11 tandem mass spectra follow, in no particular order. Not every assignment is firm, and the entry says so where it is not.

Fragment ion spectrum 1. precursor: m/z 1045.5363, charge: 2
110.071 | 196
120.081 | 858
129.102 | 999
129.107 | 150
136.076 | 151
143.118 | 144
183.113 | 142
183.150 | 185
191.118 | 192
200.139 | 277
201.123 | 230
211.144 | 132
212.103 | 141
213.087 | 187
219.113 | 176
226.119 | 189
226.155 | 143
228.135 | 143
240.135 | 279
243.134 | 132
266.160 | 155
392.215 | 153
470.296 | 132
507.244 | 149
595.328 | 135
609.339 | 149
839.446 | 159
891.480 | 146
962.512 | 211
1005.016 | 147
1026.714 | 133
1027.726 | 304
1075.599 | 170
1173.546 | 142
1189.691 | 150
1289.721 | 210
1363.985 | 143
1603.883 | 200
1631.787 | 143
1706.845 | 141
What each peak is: no ion series assigned
Sequences that fit: unassigned

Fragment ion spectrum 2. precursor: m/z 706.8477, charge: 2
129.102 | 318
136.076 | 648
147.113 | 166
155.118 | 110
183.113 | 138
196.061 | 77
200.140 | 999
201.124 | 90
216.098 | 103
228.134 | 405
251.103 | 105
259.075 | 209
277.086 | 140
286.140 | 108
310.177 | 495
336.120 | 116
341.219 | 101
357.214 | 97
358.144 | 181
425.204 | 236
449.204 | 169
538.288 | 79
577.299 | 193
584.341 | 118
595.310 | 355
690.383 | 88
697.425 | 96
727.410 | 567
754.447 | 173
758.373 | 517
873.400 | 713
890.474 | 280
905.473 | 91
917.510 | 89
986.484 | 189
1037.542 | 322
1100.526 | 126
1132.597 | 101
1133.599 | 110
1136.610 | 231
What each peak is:
y1-H2O	129.102
Y immonium	136.076
y1	147.113
a2	251.103
y2	310.177
b3-H2O	358.144
y3	425.204
y4	538.288
Sequences that fit:
  N[+0.9840]YPEIKELDYK, probable, 95%
Modifications: deamidation on N1
Elemental formula: C65H97N13O22
Share of listed intensity explained: 24%
Residues the ladder does not order: N1-E7

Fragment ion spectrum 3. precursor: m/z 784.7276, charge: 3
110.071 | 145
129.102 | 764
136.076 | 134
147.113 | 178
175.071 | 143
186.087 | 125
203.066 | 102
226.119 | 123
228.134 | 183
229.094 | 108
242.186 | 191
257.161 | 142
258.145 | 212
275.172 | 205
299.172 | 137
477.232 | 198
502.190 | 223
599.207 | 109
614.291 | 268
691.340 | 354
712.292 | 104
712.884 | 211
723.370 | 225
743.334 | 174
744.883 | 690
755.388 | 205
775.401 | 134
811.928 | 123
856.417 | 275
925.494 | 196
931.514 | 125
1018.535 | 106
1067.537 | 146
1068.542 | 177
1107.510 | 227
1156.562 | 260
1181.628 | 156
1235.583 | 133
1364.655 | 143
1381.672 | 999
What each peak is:
H immonium	110.071
y1-H2O	129.102
y1	147.113
a2	175.071
NA internal	186.087
b2	203.066
PQ internal	226.119
NI internal	228.134
NN internal	229.094
LK internal	242.186
y2-H2O	257.161
y2-NH3	258.145
y2	275.172
ANI internal	299.172
y4	477.232
b5	502.190
b6-NH3	599.207
y5	614.291
y12^2	691.340
b7-NH3	712.292
y6	743.334
y13^2	755.388
y14^2	811.928
y7	856.417
y16^2	925.494
y10	1156.562
y12-NH3	1364.655
y12	1381.672
Sequences that fit:
  DSNNANILKPQSNVLEHSDQK with an M+1 precursor, probable, 90%
Modifications: none
Elemental formula: C97H159N31O37
Share of listed intensity explained: 72%
Residues the ladder does not order: D1-S2, N3-A5, N6-I7, P10-Q11, S12-V14, S18-D19

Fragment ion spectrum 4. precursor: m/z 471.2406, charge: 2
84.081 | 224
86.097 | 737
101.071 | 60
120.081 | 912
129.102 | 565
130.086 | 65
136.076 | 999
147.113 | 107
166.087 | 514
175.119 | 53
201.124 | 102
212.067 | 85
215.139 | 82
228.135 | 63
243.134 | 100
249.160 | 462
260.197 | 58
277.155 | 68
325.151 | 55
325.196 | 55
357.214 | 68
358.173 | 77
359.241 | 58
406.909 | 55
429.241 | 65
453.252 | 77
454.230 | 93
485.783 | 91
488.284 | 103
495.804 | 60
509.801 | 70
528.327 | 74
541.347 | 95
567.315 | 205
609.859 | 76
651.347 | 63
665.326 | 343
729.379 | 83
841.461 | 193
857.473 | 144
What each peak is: no ion series assigned
Sequences that fit: no peptide assigned

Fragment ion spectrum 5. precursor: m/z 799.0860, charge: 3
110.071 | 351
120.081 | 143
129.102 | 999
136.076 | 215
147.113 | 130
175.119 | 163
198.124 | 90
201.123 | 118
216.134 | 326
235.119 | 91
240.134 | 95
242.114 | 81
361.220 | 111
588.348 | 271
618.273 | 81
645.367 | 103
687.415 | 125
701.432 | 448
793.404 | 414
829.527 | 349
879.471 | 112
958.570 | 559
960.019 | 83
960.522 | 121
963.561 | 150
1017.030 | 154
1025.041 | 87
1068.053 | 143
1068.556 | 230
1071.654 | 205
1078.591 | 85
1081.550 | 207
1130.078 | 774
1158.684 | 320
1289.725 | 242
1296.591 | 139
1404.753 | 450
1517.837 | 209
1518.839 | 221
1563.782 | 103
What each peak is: no ion series assigned
Sequences that fit: no reliable match

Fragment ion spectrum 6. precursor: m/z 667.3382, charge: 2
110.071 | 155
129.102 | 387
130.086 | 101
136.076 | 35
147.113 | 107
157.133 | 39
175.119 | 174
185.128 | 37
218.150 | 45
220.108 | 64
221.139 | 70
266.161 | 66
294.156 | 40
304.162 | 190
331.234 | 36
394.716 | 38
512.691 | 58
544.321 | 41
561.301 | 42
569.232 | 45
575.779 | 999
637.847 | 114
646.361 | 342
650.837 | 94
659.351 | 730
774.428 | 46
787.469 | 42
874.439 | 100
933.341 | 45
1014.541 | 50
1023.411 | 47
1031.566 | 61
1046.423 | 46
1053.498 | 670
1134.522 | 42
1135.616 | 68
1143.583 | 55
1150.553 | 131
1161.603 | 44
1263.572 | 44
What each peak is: no ion series assigned
Sequences that fit: not identified

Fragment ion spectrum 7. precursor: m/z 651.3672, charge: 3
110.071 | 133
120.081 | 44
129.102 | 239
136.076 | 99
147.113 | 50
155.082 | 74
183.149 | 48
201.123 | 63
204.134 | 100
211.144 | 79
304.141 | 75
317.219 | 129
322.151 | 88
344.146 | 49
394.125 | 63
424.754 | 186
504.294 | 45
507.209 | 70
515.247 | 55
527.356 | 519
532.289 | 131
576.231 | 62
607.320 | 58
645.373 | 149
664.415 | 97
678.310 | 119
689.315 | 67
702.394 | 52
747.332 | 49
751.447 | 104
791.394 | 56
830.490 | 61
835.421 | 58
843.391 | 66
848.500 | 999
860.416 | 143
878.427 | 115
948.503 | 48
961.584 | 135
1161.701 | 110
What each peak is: no ion series assigned
Sequences that fit: none found

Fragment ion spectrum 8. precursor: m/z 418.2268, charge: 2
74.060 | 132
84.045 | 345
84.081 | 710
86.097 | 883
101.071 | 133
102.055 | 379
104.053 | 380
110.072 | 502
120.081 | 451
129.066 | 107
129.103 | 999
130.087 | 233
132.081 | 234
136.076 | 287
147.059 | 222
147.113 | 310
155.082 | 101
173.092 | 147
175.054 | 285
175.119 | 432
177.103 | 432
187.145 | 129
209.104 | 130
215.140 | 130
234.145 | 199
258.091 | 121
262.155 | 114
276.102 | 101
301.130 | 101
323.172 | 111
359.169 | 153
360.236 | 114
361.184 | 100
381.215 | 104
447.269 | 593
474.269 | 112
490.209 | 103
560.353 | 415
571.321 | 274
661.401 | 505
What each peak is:
T immonium	74.060
K-NH3 immonium	84.081
L/I immonium	86.097
M immonium	104.053
y1	175.119
y3	360.236
y4	447.269
y5	560.353
y6	661.401
Sequences that fit:
  [+42.0106]-MTLSGKR with an M+1 precursor, probable, 90%
Modifications: acetylation on the N-terminus
Elemental formula: C34H63N11O11S
Share of listed intensity explained: 37%
Residues the ladder does not order: G5-K6

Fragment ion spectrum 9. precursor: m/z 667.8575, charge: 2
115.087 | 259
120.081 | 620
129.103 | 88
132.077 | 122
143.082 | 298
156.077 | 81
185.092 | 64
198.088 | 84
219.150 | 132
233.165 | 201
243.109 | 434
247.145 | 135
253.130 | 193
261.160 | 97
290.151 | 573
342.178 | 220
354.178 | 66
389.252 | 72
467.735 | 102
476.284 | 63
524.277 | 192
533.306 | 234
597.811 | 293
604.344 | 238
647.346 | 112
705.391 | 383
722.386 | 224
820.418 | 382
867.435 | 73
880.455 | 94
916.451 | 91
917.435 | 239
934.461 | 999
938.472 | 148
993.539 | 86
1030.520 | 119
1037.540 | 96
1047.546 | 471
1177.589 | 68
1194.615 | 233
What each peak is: no ion series assigned
Sequences that fit: no confident match

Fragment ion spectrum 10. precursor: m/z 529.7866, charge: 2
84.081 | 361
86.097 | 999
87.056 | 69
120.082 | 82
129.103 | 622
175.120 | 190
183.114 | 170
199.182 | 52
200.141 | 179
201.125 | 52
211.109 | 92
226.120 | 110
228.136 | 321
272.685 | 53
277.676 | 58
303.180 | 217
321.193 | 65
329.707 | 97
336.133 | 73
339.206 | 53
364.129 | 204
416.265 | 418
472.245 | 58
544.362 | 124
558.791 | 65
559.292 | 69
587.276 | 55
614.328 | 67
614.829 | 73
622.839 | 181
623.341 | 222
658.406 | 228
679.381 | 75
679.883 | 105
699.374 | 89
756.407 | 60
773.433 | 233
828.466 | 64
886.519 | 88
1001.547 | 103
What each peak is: no ion series assigned
Sequences that fit: not identified

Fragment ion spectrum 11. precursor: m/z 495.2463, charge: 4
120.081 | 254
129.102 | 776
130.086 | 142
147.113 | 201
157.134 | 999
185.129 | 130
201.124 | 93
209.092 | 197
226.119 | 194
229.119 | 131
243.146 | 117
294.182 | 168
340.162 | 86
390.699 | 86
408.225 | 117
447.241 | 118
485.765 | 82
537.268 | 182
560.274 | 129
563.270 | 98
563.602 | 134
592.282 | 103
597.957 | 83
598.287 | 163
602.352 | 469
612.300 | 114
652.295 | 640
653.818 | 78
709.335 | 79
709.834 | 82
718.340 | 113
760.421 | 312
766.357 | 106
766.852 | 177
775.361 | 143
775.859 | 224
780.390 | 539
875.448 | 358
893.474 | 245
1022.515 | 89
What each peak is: no ion series assigned
Sequences that fit: not identified

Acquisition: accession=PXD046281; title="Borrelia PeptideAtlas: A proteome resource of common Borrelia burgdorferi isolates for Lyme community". Taxon: Borreliella burgdorferi. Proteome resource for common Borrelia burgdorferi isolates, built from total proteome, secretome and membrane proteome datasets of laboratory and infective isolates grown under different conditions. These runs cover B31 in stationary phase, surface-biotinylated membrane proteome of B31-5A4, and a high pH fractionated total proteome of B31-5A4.